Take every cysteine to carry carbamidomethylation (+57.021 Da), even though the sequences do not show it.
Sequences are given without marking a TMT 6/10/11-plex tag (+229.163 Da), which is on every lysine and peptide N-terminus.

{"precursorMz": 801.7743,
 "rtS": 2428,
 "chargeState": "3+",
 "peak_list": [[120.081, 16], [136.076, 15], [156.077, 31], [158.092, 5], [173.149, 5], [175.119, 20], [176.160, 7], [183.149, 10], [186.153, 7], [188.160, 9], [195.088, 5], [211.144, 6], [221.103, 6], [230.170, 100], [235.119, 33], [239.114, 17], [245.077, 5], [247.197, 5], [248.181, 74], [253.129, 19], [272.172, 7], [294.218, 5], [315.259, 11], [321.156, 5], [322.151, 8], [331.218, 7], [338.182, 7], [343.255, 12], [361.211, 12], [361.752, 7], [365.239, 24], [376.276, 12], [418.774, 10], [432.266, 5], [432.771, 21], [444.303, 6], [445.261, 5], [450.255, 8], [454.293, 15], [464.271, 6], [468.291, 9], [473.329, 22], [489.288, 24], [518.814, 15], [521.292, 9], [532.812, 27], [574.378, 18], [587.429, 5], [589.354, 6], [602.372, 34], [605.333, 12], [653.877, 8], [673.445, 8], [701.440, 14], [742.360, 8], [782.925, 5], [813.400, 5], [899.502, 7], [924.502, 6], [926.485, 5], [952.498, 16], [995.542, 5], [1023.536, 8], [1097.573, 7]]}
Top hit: KYNAELESGNQFLLYR
Match probability: 0.99
Alternatives: none
Elemental formula: C104[13C]8H173N25[15N]2O31 | Calculated mass: 2402.3000 Da | Precursor error: +0.4 ppm | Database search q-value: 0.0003 | Precursor neutral mass: 2402.301 Da | Order not shown by the fragments: Y2-N3, S8-N10, Q11-L14
Peak identities:
230.170,whole tag
532.812,b5++
432.771,b3++
175.119,y1
120.081,imm. F
136.076,imm. Y
468.291,b4++
653.877,b7++
338.182,y2
1097.573,y9
589.354,b6++
294.218,b1++
158.092,y1-NH3
782.925,b10++
587.429,b1
321.156,y2-NH3

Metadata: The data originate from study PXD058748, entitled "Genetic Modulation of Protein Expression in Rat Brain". The sample comes from Rattus norvegicus. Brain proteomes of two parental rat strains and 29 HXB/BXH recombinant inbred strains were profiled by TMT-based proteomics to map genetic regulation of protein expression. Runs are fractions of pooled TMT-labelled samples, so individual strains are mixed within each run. Sample conditions: material: whole brain. The proteins were cleaved with trypsin. Instrument: Orbitrap Fusion; fragmentation: HCD.